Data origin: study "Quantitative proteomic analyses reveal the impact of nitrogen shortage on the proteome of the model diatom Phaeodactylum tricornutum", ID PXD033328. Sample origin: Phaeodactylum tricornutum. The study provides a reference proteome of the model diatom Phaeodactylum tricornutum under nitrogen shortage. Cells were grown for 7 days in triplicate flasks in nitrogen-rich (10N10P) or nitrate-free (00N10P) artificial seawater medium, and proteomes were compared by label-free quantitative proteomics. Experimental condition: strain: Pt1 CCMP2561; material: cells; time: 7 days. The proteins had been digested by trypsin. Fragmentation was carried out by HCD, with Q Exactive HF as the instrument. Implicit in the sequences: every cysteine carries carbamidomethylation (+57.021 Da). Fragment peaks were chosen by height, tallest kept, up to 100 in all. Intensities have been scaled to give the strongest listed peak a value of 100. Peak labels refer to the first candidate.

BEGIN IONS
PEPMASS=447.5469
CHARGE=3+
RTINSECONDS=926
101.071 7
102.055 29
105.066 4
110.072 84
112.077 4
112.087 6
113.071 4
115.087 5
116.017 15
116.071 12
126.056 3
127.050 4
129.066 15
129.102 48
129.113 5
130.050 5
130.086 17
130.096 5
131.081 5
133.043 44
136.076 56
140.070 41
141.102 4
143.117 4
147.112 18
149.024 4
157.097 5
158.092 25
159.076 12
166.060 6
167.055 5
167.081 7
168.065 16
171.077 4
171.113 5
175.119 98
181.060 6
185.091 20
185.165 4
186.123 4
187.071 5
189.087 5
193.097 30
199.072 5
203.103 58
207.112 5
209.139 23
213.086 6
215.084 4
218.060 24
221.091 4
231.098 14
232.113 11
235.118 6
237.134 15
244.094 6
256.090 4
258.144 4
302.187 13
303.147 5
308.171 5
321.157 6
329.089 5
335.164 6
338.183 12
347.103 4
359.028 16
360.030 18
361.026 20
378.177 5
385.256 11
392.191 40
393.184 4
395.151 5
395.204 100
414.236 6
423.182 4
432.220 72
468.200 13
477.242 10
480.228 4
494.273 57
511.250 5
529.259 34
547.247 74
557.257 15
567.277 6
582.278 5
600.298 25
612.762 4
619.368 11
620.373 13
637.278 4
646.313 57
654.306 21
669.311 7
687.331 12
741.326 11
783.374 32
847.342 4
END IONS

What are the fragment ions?
175.119 → y1
338.183 → y2
395.204 → y3
494.273 → y4
654.306 → y5
186.123 → b2
414.236 → b4
529.259 → b5
600.298 → b6
687.331 → b7
158.092 → y1-NH3
321.157 → y2-NH3
378.177 → y3-NH3
477.242 → y4-NH3
637.278 → y5-NH3
511.250 → b5-H2O
335.164 → b7-H2O++
102.055 → immonium E
112.087 → immonium R-NH3
129.113 → immonium R
133.043 → immonium C(cam)
136.076 → immonium Y

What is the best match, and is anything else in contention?
1. KGVEDASCVGYR | 99%

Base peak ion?
The identity of the m/z 395.204 peak is y3: the last 3 residues (GYR), charge 1+.

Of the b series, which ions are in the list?
b2, b4, b5, b6 and b7.

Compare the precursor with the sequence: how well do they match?
That is an error of -0.1 ppm, since the calculated m/z is 447.5470.

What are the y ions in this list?
y1, y2, y3, y4 and y5.